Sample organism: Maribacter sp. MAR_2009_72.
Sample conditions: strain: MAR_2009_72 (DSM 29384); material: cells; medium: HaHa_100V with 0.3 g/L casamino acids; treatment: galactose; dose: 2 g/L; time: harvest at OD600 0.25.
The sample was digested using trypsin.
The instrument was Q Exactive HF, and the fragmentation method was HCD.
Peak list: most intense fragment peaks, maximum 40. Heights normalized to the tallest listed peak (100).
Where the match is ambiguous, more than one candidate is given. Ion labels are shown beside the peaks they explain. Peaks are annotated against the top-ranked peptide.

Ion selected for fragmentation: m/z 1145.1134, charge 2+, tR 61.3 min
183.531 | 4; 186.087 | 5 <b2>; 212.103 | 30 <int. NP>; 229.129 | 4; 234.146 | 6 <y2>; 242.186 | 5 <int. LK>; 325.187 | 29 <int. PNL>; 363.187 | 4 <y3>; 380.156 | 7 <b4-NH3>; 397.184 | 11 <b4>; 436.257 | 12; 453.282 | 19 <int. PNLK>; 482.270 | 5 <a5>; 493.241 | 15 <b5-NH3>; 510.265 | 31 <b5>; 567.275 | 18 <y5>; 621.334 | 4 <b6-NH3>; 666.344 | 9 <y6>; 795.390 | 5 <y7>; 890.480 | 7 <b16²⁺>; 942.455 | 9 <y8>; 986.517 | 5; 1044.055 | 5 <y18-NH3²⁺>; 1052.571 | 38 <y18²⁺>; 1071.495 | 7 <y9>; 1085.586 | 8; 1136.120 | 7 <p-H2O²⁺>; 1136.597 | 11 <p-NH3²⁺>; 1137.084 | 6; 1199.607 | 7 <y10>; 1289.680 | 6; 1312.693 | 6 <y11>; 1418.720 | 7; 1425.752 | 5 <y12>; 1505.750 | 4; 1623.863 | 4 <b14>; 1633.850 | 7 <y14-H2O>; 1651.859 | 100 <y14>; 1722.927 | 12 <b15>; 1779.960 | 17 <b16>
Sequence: ANPNLKPELLKEFEVGFESK [very strong, 99%]
Elemental formula: C105H165N25O32 | Calculated mass: 2288.2052 Da | Precursor error: +3.1 ppm | Intensity explained: 89% | Bonds covered: 15 of 19 | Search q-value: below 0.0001 | Neutral mass: 2288.212 Da | Order taken from the database: A1-N2, P3-N4, P7-E8, S19-K20